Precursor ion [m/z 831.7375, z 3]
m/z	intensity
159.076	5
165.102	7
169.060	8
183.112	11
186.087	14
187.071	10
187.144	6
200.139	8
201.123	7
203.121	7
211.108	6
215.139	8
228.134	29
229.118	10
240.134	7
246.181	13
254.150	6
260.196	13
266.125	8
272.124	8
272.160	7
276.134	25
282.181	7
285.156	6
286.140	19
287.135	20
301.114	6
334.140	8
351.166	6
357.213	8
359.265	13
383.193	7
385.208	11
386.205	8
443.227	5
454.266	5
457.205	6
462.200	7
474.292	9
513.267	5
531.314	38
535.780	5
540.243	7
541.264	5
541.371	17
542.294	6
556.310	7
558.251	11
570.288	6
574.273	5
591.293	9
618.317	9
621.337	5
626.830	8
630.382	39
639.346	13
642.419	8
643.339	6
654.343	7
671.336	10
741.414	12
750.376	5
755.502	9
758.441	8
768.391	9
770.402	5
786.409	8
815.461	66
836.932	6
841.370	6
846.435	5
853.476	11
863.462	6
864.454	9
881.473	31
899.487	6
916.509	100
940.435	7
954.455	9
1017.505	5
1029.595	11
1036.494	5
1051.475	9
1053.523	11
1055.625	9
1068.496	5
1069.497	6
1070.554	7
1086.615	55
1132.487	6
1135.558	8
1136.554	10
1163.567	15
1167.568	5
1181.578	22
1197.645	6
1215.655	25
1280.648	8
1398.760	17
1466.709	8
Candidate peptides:
1. ADFQMVETGTDNEHYITPALLK (high)
Modified residues: none; Chemical formula: C110H169N27O37S; Theoretical neutral mass: 2492.1893 Da; Mass error: +0.5 ppm; Explained intensity: 10%; Protein match: Putative tail fiber protein gp53-like C-terminal domain-containing protein (Fjoh_2057, A5FI81); Location: 38-59; Protein's organism: Flavobacterium johnsoniae; Neutral mass: 2492.191 Da; Residues the ladder does not order: A1-D2, M5-E7, G9-E13, H14-Y15, P18-A19, L21-K22
Marked peaks: 260.196 is y2+ | 187.144 is y3++ | 541.371 is y5+ | 642.419 is y6+ | 755.502 is y7+ | 1055.625 is y9+ | 786.409 is y14++ | 836.932 is y15++ | 187.071 is b2+ | 334.140 is b3+ | 462.200 is b4+ | 169.060 is b2-H2O+ | 159.076 is a2+

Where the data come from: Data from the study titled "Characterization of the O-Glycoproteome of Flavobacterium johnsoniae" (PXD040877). The biological source of the sample is Flavobacterium johnsoniae UW101. Digestion was done with trypsin. Tandem mass spectra were obtained on Orbitrap Fusion Lumos.